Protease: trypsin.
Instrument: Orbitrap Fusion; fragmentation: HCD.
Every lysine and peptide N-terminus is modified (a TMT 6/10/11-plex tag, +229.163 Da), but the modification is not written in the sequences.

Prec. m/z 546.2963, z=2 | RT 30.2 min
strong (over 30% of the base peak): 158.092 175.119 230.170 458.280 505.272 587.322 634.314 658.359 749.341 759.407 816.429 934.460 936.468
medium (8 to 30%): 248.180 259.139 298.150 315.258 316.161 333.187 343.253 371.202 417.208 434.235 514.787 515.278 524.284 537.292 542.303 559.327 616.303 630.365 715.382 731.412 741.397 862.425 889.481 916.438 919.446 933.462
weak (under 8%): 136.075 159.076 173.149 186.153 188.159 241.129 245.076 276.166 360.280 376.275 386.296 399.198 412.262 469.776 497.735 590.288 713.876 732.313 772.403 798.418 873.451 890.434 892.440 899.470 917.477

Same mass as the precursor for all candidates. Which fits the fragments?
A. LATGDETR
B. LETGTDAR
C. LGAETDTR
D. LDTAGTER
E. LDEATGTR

E, LDEATGTR. How many b and y ions match? 6 for A, 6 for B, 6 for C, 8 for D and 14 for E.

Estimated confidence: 0.99
Annotated peaks: {"y1 +R": 175.119, "y2 +T": 276.166, "y3 +G": 333.187, "y4 +T": 434.235, "y5 +A": 505.272, "y6 +E": 634.314, "y7 +D": 749.341, "b1 +L": 343.253, "b2 +D": 458.280, "b3 +E": 587.322, "b4 +A": 658.359, "b5 +T": 759.407, "b6 +G": 816.429, "b7 +T": 917.477, "y1-NH3": 158.092, "y2-NH3": 259.139, "y3-NH3": 316.161, "y4-NH3": 417.208, "y6-H2O": 616.303, "y7-NH3": 732.313, "b5-H2O": 741.397, "b6-H2O": 798.418, "b7-H2O": 899.470, "a1": 315.258, "a3": 559.327, "a4": 630.365, "a5": 731.412, "a7": 889.481, "parent-H2O 2+": 537.292, "int. TG": 159.076, "int. DE": 245.076, "cleaved tag": 230.170}